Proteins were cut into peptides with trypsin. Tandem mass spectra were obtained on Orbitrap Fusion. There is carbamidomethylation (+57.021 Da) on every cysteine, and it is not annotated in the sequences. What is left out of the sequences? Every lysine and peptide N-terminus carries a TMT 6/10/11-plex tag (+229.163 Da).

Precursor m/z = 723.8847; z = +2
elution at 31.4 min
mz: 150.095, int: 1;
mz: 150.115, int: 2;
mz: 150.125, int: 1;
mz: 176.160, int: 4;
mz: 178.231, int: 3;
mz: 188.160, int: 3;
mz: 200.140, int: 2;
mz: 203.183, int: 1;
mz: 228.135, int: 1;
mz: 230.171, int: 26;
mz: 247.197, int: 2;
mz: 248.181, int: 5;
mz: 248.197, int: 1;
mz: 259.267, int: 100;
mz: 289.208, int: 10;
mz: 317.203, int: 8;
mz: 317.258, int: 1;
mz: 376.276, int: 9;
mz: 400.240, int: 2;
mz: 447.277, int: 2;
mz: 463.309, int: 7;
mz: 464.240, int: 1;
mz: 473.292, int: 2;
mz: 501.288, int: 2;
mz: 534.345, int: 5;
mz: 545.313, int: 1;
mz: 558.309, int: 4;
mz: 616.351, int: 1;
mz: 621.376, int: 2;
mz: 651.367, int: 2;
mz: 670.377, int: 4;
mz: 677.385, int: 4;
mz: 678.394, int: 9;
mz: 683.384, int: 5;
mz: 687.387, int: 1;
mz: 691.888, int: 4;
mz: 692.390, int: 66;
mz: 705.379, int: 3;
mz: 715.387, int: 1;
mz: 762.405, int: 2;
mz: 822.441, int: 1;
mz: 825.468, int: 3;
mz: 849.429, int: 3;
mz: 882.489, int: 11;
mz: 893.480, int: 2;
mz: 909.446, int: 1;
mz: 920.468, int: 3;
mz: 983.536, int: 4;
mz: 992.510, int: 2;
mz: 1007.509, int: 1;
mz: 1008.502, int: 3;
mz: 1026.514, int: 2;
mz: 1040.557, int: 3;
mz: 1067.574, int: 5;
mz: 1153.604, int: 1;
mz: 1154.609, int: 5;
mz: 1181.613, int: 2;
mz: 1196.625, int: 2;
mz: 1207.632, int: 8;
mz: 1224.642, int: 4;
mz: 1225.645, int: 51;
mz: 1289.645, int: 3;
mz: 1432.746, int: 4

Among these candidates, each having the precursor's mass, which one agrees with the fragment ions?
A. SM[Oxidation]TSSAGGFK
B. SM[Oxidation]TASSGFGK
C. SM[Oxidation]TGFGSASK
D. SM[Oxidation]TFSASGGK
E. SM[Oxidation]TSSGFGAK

C
Matched ions (b and y): 5 for A, 5 for B, 10 for C, 5 for D and 5 for E.

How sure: 99%
What each peak is: {"intact tag": 230.171, "a1": 289.208, "b1": 317.203, "y1": 376.276, "b2-CH4SO": 400.240, "y2": 463.309, "b2": 464.240, "b3-CH4SO": 501.288, "y3": 534.345, "b4-CH4SO": 558.309, "y4": 621.376, "y5": 678.394, "parent-CH4SO++": 691.888, "b5-CH4SO": 705.379, "y6": 825.468, "b7-CH4SO": 849.429, "y7": 882.489, "b8-CH4SO": 920.468, "y8": 983.536}